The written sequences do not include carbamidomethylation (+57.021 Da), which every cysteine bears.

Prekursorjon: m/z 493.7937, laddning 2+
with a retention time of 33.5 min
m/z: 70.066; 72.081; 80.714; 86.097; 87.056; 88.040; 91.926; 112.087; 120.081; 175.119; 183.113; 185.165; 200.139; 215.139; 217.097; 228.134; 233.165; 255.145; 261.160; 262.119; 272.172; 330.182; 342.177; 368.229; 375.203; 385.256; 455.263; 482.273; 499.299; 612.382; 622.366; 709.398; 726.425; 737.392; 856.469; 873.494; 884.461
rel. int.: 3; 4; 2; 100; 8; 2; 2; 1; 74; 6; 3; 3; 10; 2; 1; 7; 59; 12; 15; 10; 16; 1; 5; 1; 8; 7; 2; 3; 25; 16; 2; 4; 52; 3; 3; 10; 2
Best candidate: LFNINLPR - 99%
PTMs: none
Elemental formula: C46H75N13O11
Matched intensity: 94%
Cleavages seen: 7 of 7
Species: Tepidanaerobacter acetatoxydans
Measured neutral mass: 985.573 Da
Order not shown by the fragments: none
Ion assignments:
| m/z | ion |
|---|---|
| 175.119 | y1+ |
| 272.172 | y2+ |
| 385.256 | y3+ |
| 499.299 | y4+ |
| 612.382 | y5+ |
| 726.425 | y6+ |
| 873.494 | y7+ |
| 261.160 | b2+ |
| 375.203 | b3+ |
| 255.145 | y2-NH3+ |
| 368.229 | y3-NH3+ |
| 482.273 | y4-NH3+ |
| 709.398 | y6-NH3+ |
| 856.469 | y7-NH3+ |
| 233.165 | a2+ |
| 200.139 | internal NI-CO |
| 228.134 | internal NI |
| 262.119 | internal FN |
| 342.177 | internal NIN |
| 455.263 | internal NINL |
| 70.066 | imm P |
| 86.097 | imm L/I |
| 87.056 | imm N |
| 112.087 | imm R-NH3 |
| 120.081 | imm F |

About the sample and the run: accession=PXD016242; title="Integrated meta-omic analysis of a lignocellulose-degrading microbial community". Sample conditions: organism: SEM1b microbial consortium (Ruminiclostridium thermocellum, Coprothermobacter proteolyticus, Methanothermobacter thermautotrophicus and others); material: cells from culture; medium: spruce cellulose medium; time: 13 h. Proteolysis: trypsin. Instrument: Q Exactive (fragmentation by HCD).